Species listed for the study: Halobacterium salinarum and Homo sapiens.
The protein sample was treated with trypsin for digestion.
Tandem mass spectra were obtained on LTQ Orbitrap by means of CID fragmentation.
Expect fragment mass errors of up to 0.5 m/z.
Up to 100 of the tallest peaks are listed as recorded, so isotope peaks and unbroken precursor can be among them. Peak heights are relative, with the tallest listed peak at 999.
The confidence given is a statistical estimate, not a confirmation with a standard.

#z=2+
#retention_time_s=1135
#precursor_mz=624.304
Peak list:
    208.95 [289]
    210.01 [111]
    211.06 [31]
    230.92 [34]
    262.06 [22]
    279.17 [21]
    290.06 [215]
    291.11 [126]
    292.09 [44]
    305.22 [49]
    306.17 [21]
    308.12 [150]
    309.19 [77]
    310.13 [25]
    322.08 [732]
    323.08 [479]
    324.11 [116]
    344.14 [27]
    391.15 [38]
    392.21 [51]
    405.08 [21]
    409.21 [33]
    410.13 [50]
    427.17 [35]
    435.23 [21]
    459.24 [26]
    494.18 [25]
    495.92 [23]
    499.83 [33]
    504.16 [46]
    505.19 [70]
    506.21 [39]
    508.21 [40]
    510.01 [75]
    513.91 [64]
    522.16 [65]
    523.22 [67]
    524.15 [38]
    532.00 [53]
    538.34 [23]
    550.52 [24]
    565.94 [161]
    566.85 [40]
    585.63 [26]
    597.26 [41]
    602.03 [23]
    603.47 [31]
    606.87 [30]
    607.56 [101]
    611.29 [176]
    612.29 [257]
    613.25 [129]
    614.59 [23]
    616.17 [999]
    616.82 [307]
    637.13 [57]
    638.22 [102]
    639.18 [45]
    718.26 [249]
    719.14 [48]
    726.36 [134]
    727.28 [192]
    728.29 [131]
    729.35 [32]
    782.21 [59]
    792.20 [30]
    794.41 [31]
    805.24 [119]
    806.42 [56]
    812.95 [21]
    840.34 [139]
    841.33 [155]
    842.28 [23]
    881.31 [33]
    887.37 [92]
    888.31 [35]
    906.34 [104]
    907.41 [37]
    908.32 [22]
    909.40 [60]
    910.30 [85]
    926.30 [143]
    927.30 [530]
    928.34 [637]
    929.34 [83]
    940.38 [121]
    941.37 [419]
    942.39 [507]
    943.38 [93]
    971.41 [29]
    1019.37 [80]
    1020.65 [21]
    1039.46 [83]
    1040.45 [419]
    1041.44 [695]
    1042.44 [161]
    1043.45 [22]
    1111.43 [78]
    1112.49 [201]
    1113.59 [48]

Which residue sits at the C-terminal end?
R, that is, arginine.

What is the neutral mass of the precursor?
1246.593 Da, calculated as (m/z − 1.00728) × 2.

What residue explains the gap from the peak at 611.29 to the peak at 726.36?
Measured gap 115.07 versus residue mass 115.03: a match to aspartate (D).

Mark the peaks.
b(2) at 208.95; b(3)-H2O at 290.06; b(3) at 308.12; y(2) at 322.08; b(4)-H2O at 391.15; b(4) at 409.21; b(5)-H2O at 504.16; b(5) at 522.16; y(5) at 611.29; parent-NH3++ at 616.17; b(6) at 637.13; y(6) at 726.36; b(9) at 926.30; y(8) at 940.38; y(9) at 1039.46

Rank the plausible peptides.
1. HAVTIDSSDFR	very strong, 99%

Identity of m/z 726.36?
The peak at m/z 726.36 is the ion y(6), which here means the last 6 residues (DSSDFR), charge 1+.